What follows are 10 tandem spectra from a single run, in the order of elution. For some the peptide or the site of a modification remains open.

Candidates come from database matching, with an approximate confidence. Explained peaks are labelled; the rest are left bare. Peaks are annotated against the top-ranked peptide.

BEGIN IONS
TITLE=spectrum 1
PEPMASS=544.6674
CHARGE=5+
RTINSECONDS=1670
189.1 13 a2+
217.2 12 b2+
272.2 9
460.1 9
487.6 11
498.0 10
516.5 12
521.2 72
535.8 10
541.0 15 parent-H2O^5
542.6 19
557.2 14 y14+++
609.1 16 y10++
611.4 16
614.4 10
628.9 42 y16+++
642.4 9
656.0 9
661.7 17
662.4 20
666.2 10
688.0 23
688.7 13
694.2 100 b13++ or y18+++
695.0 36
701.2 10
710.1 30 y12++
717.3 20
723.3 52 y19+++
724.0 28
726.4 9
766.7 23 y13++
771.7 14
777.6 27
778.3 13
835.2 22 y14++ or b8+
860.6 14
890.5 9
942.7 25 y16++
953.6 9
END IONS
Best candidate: SETAYSPVSQHLSDIETAREEGRR picked at isotope +1, 90%

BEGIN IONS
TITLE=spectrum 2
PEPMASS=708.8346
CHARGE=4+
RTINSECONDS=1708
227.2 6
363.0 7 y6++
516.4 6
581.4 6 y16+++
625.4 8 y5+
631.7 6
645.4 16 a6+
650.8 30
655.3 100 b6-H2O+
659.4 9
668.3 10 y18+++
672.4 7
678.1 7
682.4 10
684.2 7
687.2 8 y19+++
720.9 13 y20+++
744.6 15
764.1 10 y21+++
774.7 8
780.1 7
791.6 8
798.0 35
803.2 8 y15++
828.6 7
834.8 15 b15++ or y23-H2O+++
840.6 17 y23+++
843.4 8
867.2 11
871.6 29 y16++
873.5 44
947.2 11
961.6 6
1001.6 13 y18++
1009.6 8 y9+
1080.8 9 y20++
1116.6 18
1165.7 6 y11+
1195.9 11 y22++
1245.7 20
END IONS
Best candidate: TDPETETGFIHSTGH[+57.0215]GVGLDVHESPR, 25%; alternatively TDPETETGFIH[+57.0215]STGHGVGLDVHESPR, 15%; alternatively TDPETETGFIHSTGHGVGLDVH[+57.0215]ESPR, 5%; alternatively TD[+57.0215]PETETGFIHSTGHGVGLDVHESPR, 5%
Localization is not certain.

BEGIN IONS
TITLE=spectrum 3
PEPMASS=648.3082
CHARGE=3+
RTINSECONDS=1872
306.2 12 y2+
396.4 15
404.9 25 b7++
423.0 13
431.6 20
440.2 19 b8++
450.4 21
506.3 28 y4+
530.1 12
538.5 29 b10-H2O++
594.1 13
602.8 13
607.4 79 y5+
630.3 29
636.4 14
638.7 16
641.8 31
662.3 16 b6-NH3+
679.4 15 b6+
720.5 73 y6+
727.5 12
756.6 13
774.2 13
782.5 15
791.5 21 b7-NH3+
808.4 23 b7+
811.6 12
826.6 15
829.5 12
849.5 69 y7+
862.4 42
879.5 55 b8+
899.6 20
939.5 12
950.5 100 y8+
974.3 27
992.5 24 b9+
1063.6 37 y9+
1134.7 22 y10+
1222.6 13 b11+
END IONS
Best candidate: QHGNNQEALTEITAEMR picked at isotope +1, 99%

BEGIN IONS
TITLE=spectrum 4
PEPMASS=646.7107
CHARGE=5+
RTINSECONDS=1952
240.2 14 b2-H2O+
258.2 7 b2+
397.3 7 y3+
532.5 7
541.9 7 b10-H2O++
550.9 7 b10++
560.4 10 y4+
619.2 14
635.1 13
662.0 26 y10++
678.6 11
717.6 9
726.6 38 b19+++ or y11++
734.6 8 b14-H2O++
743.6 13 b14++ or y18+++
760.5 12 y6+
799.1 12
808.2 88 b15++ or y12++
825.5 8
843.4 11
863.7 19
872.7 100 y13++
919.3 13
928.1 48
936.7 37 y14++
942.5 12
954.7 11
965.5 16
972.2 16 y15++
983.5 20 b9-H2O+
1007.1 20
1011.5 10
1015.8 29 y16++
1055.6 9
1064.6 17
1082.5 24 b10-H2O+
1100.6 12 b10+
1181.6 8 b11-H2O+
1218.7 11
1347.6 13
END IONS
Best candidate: EQAGYDHLSVVSAQEYENRYESIYHLK picked at isotope +1, 90%

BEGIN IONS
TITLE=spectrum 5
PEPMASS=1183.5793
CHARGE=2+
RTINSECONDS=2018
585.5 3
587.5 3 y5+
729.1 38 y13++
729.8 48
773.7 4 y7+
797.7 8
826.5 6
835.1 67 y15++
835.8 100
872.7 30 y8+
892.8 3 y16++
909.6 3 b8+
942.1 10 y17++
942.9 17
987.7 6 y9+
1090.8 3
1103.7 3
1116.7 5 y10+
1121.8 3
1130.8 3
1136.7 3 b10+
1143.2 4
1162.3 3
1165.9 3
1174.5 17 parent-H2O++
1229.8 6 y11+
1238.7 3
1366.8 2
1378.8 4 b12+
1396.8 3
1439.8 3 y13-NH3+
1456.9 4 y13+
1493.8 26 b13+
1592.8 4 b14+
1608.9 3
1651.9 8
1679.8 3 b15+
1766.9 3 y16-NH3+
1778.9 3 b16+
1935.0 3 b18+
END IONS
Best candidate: YGFDVDPDARIEDVSVGVQQR picked at isotope +1, 99%

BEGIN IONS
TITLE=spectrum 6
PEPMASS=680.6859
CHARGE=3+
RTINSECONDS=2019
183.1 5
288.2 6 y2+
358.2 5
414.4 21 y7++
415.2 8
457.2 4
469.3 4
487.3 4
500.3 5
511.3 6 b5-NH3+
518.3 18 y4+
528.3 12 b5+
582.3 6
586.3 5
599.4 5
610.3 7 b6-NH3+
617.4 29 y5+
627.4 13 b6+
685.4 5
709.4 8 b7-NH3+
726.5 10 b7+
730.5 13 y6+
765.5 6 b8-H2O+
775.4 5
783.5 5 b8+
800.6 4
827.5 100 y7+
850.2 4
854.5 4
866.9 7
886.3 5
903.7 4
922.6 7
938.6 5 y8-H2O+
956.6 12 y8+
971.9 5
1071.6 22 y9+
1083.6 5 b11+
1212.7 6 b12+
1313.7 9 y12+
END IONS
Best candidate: NGDQIVVGGQDEPIVTEIR picked at isotope +1, 99%

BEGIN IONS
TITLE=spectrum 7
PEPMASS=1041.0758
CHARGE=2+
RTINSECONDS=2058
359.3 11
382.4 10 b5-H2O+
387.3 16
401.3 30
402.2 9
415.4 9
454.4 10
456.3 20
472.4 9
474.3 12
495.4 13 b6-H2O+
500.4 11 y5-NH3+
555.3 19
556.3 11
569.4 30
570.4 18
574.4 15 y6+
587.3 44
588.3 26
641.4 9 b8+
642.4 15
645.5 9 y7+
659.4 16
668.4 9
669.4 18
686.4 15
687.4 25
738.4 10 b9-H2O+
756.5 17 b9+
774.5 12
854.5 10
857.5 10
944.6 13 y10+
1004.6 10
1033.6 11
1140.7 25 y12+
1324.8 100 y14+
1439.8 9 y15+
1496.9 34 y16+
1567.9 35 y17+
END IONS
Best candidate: AVGATIAGDPSPVGEIAGTAVVK picked at isotope +1, 90%

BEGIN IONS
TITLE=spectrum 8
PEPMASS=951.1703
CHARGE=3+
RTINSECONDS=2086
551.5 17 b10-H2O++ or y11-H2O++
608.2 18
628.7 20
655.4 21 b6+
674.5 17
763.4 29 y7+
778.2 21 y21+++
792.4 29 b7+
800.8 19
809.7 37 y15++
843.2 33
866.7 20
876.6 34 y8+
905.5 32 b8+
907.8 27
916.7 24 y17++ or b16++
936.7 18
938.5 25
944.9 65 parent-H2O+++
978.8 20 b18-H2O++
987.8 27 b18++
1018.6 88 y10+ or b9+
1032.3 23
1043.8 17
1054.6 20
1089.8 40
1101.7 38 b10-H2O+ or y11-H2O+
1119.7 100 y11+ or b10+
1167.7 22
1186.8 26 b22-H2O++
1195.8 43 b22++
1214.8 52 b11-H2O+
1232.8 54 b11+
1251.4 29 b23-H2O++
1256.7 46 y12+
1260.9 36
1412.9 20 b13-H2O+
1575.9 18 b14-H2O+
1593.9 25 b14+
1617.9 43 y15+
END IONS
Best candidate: EAGIFHHLITLPTYHTAALSTDELAK picked at isotope +2, 90%

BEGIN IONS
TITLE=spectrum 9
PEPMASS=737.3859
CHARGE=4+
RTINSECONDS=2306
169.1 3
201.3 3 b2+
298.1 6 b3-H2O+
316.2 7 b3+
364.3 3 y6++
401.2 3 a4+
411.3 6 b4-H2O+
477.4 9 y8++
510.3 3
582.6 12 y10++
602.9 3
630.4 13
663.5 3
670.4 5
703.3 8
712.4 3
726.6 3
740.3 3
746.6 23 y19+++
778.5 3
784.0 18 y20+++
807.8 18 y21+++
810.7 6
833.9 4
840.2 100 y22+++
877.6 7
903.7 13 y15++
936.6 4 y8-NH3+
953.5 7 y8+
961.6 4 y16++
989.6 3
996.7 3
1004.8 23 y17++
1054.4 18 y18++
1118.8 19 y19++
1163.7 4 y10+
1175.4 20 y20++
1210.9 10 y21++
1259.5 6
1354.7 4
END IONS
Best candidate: EADLPALEVSDWKSQ[+0.9840]IPIPELPDARR, 90%

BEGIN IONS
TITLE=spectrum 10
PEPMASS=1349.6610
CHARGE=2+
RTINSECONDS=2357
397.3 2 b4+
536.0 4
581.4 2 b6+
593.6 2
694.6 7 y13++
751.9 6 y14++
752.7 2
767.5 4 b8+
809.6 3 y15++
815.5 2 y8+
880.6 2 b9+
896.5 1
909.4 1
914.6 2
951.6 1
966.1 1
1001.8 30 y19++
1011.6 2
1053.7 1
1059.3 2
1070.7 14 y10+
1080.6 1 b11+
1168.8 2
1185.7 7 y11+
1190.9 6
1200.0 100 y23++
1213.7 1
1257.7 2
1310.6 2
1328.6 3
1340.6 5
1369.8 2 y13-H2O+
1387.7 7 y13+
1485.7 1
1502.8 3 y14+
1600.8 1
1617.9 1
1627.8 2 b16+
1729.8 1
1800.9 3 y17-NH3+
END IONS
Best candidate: AIDPLADALAEDDSDDVRAAAGWALR picked at isotope +1, 99%

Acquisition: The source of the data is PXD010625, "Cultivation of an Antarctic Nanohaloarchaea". Sample details: run type: fraction series; organism: Candidatus Nanohaloarchaeum antarcticus with Halorubrum lacusprofundi (enrichment co-culture); material: cells (whole cell protein extract); extract: SDS-PAGE gel slice, in-gel trypsin digest; fraction: gel slice 52-95 kDa. Digest: trypsin. Recorded on Orbitrap Fusion Lumos. MS2 resolution: low (0.5 m/z tolerance).